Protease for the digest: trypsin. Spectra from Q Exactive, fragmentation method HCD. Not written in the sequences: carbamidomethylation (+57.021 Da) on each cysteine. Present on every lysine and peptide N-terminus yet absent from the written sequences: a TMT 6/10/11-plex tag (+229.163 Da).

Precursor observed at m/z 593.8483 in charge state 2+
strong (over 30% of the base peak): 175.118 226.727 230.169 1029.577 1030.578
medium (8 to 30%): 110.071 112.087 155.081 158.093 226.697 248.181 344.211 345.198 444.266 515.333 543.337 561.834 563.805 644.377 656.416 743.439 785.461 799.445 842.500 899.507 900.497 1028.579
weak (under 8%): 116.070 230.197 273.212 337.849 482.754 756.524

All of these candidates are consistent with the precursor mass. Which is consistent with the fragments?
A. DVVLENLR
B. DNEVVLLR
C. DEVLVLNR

A. A count of matched b and y ions gives 10 for A, 4 for B and 4 for C.

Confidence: 99%
Peak identities: 112.09 is immonium R-NH3, 158.09 is y1-NH3+, 175.12 is y1+, 230.17 is cleaved tag, 345.20 is b1+, 444.27 is b2+, 515.33 is a3+, 543.34 is b3+, 644.38 is y5+, 656.42 is b4+, 743.44 is y6+, 785.46 is b5+, 842.50 is y7+, 899.51 is b6+, 900.50 is b6+ 13C